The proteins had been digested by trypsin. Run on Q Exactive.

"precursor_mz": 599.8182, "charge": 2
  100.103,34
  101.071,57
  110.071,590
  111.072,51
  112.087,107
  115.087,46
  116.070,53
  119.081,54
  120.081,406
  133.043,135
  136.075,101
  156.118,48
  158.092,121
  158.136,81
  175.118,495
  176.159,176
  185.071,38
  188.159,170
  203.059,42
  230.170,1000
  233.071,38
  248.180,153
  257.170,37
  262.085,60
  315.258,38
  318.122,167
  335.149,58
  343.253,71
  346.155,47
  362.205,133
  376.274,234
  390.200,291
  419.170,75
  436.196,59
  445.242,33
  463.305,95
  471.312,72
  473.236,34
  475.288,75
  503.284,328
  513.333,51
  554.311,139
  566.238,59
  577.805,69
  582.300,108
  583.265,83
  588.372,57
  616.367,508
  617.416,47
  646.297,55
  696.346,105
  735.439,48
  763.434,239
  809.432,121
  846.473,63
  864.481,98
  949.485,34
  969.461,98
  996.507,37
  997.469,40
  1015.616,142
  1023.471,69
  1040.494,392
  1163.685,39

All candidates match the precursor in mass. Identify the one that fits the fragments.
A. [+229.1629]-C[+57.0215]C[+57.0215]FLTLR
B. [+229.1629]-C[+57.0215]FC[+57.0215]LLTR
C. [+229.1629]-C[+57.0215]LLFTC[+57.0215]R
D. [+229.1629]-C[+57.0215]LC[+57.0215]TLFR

C, peptide [+229.1629]-C[+57.0215]LLFTC[+57.0215]R. In terms of matched b and y ions, the counts are 3 for A, 3 for B, 11 for C and 5 for D.

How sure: 99%
Annotation: 112.087 is imm R-NH3, 120.081 is imm F, 133.043 is imm C(cam), 158.092 is y1-NH3, 175.118 is y1, 230.170 is tag ion, 262.085 is internal TC[+57.0215], 318.122 is y2-NH3, 335.149 is y2, 362.205 is a1, 390.200 is b1, 419.170 is y3-NH3, 436.196 is y3, 475.288 is a2, 503.284 is b2, 566.238 is y4-NH3, 583.265 is y4, 588.372 is a3, 616.367 is b3, 696.346 is y5, 735.439 is a4, 763.434 is b4, 809.432 is y6, 846.473 is b5-H2O, 864.481 is b5